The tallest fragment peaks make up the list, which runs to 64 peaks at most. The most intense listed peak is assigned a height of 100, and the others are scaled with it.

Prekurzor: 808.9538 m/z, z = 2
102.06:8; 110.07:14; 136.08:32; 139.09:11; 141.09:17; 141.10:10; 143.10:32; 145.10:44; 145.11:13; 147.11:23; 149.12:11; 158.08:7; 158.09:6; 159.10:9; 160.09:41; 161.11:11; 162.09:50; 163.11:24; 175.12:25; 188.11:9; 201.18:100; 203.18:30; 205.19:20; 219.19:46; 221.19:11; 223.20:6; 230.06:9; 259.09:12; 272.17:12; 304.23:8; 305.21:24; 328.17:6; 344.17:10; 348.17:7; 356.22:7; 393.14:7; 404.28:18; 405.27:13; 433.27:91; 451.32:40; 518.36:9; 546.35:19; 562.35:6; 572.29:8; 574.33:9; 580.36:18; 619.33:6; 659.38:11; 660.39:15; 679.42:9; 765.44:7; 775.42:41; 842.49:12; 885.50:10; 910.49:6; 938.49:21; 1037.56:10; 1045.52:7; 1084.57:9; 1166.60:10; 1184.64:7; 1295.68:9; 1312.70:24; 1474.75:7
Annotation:
433.27	b1
775.42	b4
451.32	y1
136.08	Imm-Y
305.21	cleaved tag
938.49	b5
546.35	b2
580.36	y2
660.39	b3
405.27	a1
842.49	y4
1037.56	b6
1166.60	b7
518.36	a2
679.42	y3
102.06	Imm-E
1184.64	y7
910.49	a5
562.35	y2-H2O
Possible sequences:
1. [iTRAQ8plex]-QINDYVEK[iTRAQ8plex] (0.99)
Mods: an iTRAQ 8-plex tag on the N-terminus and an iTRAQ 8-plex tag on K8; Calculated monoisotopic mass: 1615.9031 Da; Matched intensity: 34%; Source protein: Alpha-1-antitrypsin (SERPINA1, P01009); Location: 180-187; Neutral mass: 1615.893 Da; Residues the ladder does not order: none

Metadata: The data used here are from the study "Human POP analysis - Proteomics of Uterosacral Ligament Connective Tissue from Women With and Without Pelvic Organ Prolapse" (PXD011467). The specimen is from Homo sapiens. Conditions of this sample: material: uterosacral ligament connective tissue. Protease for the digest: trypsin. MS used: Q Exactive.